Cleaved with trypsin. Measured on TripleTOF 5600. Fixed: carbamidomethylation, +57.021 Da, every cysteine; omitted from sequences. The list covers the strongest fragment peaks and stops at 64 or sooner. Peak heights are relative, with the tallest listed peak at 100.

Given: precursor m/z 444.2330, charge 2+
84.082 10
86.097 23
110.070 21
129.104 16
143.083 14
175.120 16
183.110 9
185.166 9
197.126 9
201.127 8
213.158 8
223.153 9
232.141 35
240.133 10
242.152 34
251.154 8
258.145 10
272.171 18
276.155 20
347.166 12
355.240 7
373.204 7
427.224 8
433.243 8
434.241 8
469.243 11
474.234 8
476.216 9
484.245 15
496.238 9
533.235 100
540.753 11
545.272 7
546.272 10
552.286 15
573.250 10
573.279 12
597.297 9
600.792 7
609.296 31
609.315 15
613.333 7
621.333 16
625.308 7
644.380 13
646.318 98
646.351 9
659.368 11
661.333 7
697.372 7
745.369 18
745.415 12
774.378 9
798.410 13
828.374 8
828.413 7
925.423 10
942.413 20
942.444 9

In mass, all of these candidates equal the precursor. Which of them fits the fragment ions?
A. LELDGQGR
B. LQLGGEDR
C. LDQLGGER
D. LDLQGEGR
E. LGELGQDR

Option B.

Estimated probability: 98%
Annotation:
86.097 → immonium L/I
175.120 → y1
242.152 → b2
355.240 → b3
476.216 → y4
533.235 → y5
646.318 → y6
774.378 → y7